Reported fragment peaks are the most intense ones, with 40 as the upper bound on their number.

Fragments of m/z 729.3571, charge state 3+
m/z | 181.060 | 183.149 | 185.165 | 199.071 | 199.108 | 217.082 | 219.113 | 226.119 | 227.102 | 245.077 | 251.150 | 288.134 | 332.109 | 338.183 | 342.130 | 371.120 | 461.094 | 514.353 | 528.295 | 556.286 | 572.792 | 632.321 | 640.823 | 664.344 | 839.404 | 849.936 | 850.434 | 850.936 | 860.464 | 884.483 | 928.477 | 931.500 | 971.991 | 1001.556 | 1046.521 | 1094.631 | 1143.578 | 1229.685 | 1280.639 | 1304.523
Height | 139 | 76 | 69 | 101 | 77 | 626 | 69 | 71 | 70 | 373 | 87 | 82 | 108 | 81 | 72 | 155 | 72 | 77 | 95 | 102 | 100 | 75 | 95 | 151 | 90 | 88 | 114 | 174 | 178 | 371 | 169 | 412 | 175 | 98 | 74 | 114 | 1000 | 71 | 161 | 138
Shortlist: {"DESGVAFSLHPDAPVGAFVDR": "90%"}
PTMs: none; Formula: C97H144N26O32; Precursor error: +2.5 ppm; Share of listed intensity explained: 61%; Taxon: Chlorobaculum tepidum
Assignments:
217.082  a2
219.113  int AF
245.077  b2
251.150  int LH
332.109  b3
338.183  int SLH
371.120  b4-H2O
640.823  y12^2
664.344  y6
849.936  y16^2
850.434  y16^2 M+1
850.936  y16^2 M+2
860.464  y8
931.500  y9
1046.521  y10
1143.578  y11
1280.639  y12

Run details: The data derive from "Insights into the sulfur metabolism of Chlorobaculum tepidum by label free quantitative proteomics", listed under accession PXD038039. The sample material stems from Chlorobaculum tepidum TLS. Sample conditions: material: whole cell lysate; time: 40 hours post incubation. Protein digestion was performed with trypsin. MS2 fragmentation method: HCD.